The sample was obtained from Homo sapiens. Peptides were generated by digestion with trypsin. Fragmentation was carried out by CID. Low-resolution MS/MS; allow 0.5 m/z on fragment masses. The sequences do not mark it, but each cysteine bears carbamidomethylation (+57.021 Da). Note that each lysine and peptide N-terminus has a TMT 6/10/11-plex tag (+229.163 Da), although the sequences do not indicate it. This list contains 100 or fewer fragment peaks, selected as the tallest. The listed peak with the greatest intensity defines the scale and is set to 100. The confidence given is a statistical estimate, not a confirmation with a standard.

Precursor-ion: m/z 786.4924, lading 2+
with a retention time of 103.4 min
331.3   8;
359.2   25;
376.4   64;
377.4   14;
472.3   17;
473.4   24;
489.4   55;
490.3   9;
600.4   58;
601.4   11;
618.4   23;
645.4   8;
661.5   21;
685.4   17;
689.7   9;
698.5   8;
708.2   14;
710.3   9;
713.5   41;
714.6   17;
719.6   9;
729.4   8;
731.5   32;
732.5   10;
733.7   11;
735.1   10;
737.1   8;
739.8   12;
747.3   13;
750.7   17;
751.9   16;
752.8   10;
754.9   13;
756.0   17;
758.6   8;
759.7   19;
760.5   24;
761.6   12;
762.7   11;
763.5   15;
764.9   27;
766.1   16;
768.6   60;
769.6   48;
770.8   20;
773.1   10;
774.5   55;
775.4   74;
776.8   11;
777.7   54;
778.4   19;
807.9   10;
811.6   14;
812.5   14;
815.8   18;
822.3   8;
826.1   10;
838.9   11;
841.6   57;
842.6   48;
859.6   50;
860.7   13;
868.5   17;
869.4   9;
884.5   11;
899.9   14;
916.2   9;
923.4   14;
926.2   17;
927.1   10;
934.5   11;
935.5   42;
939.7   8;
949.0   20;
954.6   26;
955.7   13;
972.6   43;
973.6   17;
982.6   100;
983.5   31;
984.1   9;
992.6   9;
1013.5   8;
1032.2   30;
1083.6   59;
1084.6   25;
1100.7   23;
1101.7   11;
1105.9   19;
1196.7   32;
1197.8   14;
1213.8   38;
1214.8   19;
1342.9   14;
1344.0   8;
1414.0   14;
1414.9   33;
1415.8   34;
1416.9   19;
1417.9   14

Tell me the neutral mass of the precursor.
1570.970 Da, from (m/z − 1.00728) × 2.

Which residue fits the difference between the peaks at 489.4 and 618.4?
Observed difference: 129.0. Matching residue: glutamate (E). Residue mass: 129.0.

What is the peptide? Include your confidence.
ELQIQLELK
Conf.: high

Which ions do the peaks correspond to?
{"331.3": "a1", "359.2": "b1", "376.4": "y1", "377.4": "y1 13C", "472.3": "b2", "489.4": "y2", "490.3": "y2 13C", "600.4": "b3", "601.4": "b3 13C", "618.4": "y3", "713.5": "b4", "714.6": "b4 13C", "731.5": "y4", "732.5": "y4 13C", "777.7": "precursor-H2O++", "841.6": "b5", "859.6": "y5", "860.7": "y5 13C", "954.6": "b6", "955.7": "b6 13C", "972.6": "y6", "973.6": "y6 13C", "1083.6": "b7", "1084.6": "b7 13C", "1100.7": "y7", "1101.7": "y7 13C", "1196.7": "b8", "1197.8": "b8 13C", "1213.8": "y8", "1214.8": "y8 13C"}

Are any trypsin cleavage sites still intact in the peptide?
No missed sites.

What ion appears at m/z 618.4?
m/z 618.4: y3, the last 3 residues (ELK), charge 1+.

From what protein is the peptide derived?
Golgin subfamily A member 4 (GOLGA4, Q13439), residues 1462 to 1470.